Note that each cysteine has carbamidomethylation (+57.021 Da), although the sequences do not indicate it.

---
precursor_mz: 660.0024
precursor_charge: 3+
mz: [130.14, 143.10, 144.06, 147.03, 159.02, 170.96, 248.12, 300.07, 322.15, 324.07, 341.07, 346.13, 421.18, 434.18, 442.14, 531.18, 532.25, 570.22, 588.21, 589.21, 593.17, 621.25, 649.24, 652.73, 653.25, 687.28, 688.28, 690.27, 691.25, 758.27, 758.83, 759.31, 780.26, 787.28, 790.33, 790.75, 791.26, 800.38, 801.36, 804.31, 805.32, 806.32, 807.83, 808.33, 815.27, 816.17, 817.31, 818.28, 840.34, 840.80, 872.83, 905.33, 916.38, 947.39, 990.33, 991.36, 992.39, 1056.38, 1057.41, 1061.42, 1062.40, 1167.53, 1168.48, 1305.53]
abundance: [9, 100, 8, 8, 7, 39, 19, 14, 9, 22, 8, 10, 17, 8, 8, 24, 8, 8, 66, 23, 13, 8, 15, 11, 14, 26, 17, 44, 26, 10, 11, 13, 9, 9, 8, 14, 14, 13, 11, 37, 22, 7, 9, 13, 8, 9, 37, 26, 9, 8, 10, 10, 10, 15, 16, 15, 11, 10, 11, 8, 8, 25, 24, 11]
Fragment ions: 143.10 = a2, 147.03 = y1, 159.02 = imm. W, 170.96 = b2, 248.12 = y2, 300.07 = b3, 434.18 = y3, 531.18 = y4, 532.25 = y4 13C, 570.22 = y5-H2O, 588.21 = y5, 589.21 = y5 13C, 652.73 = y11++, 687.28 = y6, 790.75 = y14++, 800.38 = y7, 840.34 = y15++ or a9, 916.38 = b17++, 947.39 = y8, 1167.53 = y10
Putative peptide: GLEVGM(+15.99)AHGYFIVGPWTK - 99%
Theoretical neutral mass: 1976.9819 Da
Intensity explained: 42%
Bond coverage: 13 of 17
Species: Trichodesmium erythraeum
Observed mass: 1976.985 Da
Order taken from the database: G1-L2, G5-A7, G9-Y10

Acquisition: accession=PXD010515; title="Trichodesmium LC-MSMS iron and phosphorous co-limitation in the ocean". In terms of species, the sample is from Trichodesmium erythraeum IMS101. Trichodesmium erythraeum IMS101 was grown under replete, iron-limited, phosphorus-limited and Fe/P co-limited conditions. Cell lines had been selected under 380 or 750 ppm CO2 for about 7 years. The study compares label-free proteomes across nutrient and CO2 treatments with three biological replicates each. Conditions of this sample: strain: IMS101. Peptides were generated by digestion with trypsin. Data were collected on Orbitrap Fusion. Low-resolution MS/MS; allow 0.5 m/z on fragment masses.